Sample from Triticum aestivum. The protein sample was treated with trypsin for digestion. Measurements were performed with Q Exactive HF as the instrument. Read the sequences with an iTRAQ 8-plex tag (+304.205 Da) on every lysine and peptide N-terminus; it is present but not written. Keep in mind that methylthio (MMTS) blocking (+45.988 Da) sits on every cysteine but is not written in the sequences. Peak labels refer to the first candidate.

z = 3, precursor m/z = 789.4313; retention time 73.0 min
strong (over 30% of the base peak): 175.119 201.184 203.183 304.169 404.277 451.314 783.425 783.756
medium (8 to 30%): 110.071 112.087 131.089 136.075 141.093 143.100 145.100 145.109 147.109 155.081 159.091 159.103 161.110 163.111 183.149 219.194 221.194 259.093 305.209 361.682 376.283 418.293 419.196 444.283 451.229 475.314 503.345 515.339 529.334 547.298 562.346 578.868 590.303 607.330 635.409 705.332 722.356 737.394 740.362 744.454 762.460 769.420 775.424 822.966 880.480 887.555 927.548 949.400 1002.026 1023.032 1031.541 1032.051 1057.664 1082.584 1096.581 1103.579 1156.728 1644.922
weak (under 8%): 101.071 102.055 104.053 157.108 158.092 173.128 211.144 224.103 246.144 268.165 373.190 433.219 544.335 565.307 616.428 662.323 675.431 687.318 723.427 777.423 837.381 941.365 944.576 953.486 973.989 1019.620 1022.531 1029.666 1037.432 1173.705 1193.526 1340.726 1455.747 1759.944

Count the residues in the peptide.
17 residues in total.

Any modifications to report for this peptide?
No, nothing to report.

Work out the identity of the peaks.
175.119 is y1 | 607.330 is y4 | 304.169 is y4^2 | 722.356 is y5 | 361.682 is y5^2 | 837.381 is y6 | 419.196 is y6^2 | 740.362 is y12^2 | 404.277 is b1 | 503.345 is b2 | 616.428 is b3 | 887.555 is b5 | 444.283 is b5^2 | 944.576 is b6 | 1057.664 is b7 | 529.334 is b7^2 | 1156.728 is b8 | 578.868 is b8^2 | 635.409 is b9^2 | 1644.922 is b12 | 822.966 is b12^2 | 1759.944 is b13 | 880.480 is b13^2 | 1032.051 is b15^2 | 1096.581 is b16^2 | 157.108 is y1-18 | 158.092 is y1-17 | 590.303 is y4-17 | 705.332 is y5-17 | 949.400 is y7-17 | 1193.526 is y9-17 | 927.548 is b6-17 | 376.283 is a1 | 1029.666 is a7 | 783.425 is precursor-18^3 | 783.756 is precursor-17^3 | 433.219 is FRE internal | 102.055 is immonium E | 104.053 is immonium M | 112.087 is immonium R-17 | 305.209 is tag ion

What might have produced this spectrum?
VVLRDGLVLMEDDFRER, high, 99%